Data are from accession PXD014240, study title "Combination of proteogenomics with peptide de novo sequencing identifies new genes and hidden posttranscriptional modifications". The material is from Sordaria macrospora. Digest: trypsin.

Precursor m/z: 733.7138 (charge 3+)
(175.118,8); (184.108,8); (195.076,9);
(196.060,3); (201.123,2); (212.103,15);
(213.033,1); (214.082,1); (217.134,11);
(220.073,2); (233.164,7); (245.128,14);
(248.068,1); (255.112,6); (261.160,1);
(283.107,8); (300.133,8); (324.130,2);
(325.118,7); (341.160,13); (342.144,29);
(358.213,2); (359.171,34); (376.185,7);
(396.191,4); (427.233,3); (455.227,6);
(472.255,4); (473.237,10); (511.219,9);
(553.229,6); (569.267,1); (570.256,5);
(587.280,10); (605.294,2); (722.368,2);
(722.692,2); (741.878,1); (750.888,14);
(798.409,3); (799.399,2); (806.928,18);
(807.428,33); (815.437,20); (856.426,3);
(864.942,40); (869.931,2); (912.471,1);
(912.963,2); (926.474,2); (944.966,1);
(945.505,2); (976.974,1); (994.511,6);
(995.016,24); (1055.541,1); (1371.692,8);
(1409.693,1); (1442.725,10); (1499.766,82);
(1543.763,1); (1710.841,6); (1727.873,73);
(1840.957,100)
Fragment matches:
mz,ion
175.118,y1 +R
605.294,y5
815.437,y7 +PI
1371.692,y12
1442.725,y13 +A
1499.766,y14 +G
806.928,y15++ +I
1727.873,y16 +D
1840.957,y17 +L
994.511,y18++ +F
212.103,b2 +NP
359.171,b3 +F
472.255,b4 +L
587.280,b5 +D
798.409,y7-NH3
741.878,y14-NH3++
1710.841,y16-NH3
912.471,y17-NH3++
195.076,b2-NH3
341.160,b3-H2O
342.144,b3-NH3
455.227,b4-NH3
569.267,b5-H2O
570.256,b5-NH3
184.108,a2
201.123,internal-IS
217.134,internal-PF-CO
233.164,internal-FL-CO
245.128,internal-PF
261.160,internal-FL
358.213,internal-PFL
376.185,internal-FLD
473.237,internal-PFLD
807.428,y15++ 13C
First choice: NPFLDIGAANNTRPISQTNR, very high
PTMs: none | Elemental formula: C93H151N31O31 | Calculated mass: 2198.1192 Da | Precursor error: +0.2 ppm | Protein match: Pal1 cell morphology protein (SMACR_01364, A0A8S8ZXC7) | Protein positions: 53-72 | Observed mass: 2198.120 Da